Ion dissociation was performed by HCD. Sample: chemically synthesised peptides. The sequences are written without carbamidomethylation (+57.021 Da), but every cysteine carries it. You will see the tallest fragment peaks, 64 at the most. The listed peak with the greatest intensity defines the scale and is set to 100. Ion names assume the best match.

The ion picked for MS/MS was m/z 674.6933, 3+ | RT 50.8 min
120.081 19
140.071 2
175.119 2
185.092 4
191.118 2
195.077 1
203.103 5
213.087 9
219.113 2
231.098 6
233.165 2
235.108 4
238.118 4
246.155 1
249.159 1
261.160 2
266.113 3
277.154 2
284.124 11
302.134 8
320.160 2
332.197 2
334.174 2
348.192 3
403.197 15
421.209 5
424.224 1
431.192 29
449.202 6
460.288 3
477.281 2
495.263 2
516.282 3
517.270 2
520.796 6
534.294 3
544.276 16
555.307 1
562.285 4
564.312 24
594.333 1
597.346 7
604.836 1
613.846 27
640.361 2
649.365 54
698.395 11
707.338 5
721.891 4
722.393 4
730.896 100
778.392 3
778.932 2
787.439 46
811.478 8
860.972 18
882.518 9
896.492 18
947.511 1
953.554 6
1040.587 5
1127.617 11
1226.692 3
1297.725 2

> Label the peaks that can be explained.
- y1 +R, 175.119
- y2 +A, 246.155
- y4 +TL, 460.288
- y5 +H, 597.346
- y6 +T, 698.395
- y7 +L, 811.478
- y8 +A, 882.518
- y9 +A, 953.554
- y9²⁺, 477.281
- y10 +S, 1040.587
- y10²⁺, 520.796
- y11 +S, 1127.617
- y11²⁺, 564.312
- y12 +V, 1226.692
- y12²⁺, 613.846
- y13 +A, 1297.725
- y13²⁺, 649.365
- y14²⁺ +Y, 730.896
- y15²⁺ +L, 787.439
- y16²⁺ +F, 860.972
- y17²⁺ +A, 896.492
- b2 +ET, 231.098
- b3 +A, 302.134
- b4 +F, 449.202
- b5 +L, 562.285
- y11-H2O²⁺, 555.307
- y12-H2O²⁺, 604.836
- y13-H2O²⁺, 640.361
- y14-H2O²⁺, 721.891
- y15-NH3²⁺, 778.932
- b2-H2O, 213.087
- b3-H2O, 284.124
- b4-H2O, 431.192
- b5-H2O, 544.276
- b6-H2O, 707.338
- a2, 203.103
- a4, 421.209
- a5, 534.294
- internal AF-CO, 191.118
- internal AF, 219.113
- internal FL-CO, 233.165
- internal YA, 235.108
- internal LY-CO, 249.159
- internal FL, 261.160
- internal LY, 277.154
- internal TAF, 320.160
- internal AFL, 332.197
- internal YAV, 334.174
- internal LYA, 348.192
- internal FLY, 424.224
- internal AFLY, 495.263
- immonium F, 120.081
- y14-H2O²⁺ M+1, 722.393

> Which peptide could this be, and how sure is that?
ETAFLYAVSSAALTHTLAR
Assignment confidence: high